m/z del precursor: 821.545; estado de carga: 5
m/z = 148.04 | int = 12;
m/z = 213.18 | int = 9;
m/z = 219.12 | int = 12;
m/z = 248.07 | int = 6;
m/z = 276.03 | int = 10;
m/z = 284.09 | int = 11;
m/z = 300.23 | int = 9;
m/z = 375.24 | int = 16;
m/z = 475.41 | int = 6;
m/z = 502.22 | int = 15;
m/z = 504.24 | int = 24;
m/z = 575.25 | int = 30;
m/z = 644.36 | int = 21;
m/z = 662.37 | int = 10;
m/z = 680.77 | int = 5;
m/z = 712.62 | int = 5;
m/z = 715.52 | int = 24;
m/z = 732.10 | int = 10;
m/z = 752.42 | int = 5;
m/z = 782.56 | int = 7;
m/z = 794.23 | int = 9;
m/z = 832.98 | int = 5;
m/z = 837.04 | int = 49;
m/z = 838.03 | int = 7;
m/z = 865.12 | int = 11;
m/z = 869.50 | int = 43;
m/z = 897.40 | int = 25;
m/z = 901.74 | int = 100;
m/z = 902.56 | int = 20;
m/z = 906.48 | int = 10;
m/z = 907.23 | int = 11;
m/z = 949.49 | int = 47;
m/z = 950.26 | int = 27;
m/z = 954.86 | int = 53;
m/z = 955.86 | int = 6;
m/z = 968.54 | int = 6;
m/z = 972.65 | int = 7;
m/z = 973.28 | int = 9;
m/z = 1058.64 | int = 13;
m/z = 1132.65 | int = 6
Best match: RGDFYAAGTPRPASDETREDEADAHEPDDGDEEPDAAE, 90%
Calculated mass: 4102.6809 Da
Matched intensity: 26%
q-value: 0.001
From protein: Uncharacterized protein (TK0001_0789, A0A2N9AJ76)
Measured neutral mass: 4102.689 Da
Order not shown by the fragments: R1-A13, S14-T17, R18-D20, E21-D23, A24-H25, P27-E33, P34-A36
Labelled peaks:
ion	m/z
y(1)	148.04
y(2)	219.12
y(5)	502.22
b(13)^2+	680.77
b(20)^3+	732.10
b(23)^3+	837.04
b(17)^2+	897.40
b(25)^3+	906.48
b(26)^3+	949.49

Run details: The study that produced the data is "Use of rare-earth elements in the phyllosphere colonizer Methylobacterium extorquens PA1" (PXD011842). Sample organism: Methylorubrum extorquens PA1. The sample: strain: PA1; material: bacterial cells. Proteolysis: trypsin. Precursors were fragmented using HCD; instrument: Orbitrap Fusion. The fragment scans are low resolution (about ±0.5 m/z).